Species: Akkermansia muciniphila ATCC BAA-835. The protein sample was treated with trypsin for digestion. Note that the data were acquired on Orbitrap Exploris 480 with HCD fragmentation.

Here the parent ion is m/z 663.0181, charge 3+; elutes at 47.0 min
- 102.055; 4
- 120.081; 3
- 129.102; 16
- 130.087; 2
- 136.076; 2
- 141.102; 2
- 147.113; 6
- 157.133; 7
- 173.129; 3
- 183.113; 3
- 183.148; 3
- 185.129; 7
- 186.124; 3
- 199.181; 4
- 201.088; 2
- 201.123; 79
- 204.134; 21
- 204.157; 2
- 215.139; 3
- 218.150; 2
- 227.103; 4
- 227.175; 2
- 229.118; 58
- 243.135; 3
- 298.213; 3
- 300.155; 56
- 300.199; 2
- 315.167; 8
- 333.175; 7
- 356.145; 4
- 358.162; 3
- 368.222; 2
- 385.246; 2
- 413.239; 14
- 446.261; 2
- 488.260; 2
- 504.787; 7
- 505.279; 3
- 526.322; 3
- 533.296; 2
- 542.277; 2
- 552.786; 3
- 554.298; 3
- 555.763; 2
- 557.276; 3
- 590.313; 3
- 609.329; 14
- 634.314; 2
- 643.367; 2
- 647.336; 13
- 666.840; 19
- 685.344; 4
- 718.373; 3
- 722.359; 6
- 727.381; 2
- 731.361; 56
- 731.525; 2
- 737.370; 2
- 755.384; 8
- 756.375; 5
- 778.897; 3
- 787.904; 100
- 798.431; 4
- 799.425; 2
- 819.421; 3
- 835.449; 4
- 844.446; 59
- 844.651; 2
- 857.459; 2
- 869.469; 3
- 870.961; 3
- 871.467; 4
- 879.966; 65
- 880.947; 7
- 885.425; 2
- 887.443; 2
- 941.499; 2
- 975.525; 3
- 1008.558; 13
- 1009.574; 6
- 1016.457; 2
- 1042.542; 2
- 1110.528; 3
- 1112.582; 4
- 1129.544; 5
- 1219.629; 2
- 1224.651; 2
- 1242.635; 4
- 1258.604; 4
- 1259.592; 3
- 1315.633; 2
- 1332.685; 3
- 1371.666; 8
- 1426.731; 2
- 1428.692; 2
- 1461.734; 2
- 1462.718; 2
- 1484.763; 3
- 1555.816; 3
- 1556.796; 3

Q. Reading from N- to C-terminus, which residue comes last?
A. K (lysine).

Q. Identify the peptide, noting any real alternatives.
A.
1. DLALLEDLERTAGGSLEGK 99%

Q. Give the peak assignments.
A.
102.055	E immonium
129.102	y1-H2O
130.087	y1-NH3
147.113	y1
157.133	internal LA-CO
185.129	internal LA
186.124	y2-H2O
199.181	internal LL-CO
201.123	a2
204.134	y2
215.139	internal LE-CO
227.175	internal LL
229.118	b2
243.135	internal LE
298.213	internal LAL
300.155	b3
315.167	y3-H2O
333.175	y3
358.162	internal LED
385.246	a4
413.239	b4
446.261	y4
488.260	y10++
526.322	b5
533.296	y5
552.786	y11++
590.313	y6
609.329	y12++
647.336	y7
666.840	y13++
718.373	y8
722.359	y14-H2O++
731.361	y14++
778.897	y15-H2O++
787.904	y15++
819.421	y9
835.449	y16-H2O++
844.446	y16++
870.961	y17-H2O++
871.467	y17-H2O++ iso1
879.966	y17++
975.525	y10
1332.685	y13
1556.796	y15-H2O
Probably mixed in: TNNRAPTPEEIEACLPIIMHEIR/4 at m/z 662.59, with b5 557.276, y5 685.344, b7 755.384, y6 798.431, y10 1224.651